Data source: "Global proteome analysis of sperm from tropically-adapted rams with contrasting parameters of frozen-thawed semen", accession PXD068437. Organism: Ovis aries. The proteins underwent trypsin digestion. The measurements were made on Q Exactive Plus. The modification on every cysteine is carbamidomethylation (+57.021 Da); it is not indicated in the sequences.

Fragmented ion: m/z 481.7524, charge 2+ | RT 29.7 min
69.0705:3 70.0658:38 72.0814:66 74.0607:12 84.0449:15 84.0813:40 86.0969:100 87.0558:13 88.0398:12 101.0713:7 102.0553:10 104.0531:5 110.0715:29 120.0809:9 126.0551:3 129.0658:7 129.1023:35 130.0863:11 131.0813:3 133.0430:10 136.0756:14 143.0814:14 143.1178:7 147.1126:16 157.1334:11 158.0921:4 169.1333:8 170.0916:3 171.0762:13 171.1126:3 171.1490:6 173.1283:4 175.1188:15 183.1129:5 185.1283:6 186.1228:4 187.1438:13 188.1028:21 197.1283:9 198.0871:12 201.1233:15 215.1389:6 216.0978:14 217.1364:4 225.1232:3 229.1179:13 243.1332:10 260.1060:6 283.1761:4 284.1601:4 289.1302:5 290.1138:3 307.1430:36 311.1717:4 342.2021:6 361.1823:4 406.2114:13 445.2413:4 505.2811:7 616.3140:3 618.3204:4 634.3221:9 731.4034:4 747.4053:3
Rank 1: NTIEVVCK, very strong, 99%
Modified residues: only the fixed ones
Error: -0.0 ppm
Explained intensity: 67%
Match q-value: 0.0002
Order not fixed by the main ion series: N1-T2
Ion assignments: 72.08: imm. V | 74.06: imm. T | 84.04: imm. E-H2O | 84.08: imm. K-NH3 | 86.10: imm. L/I | 87.06: a1 | 102.06: imm. E | 129.10: y1-H2O | 130.09: y1-NH3 | 133.04: imm. C(cam) | 147.11: y1 | 187.14: int(TI-CO) | 188.10: a2 | 197.13: int(TI-H2O) | 198.09: b2-H2O | 201.12: int(EV-CO) | 215.14: int(TI) | 216.10: b2 | 225.12: int(IE-H2O) | 229.12: int(EV) | 243.13: int(IE) | 260.11: int(VC) | 289.13: y2-H2O | 290.11: y2-NH3 | 307.14: y2 | 311.17: b3-H2O | 342.20: int(IEV) | 406.21: y3 | 505.28: y4 | 616.31: y5-H2O | 634.32: y5 | 747.41: y6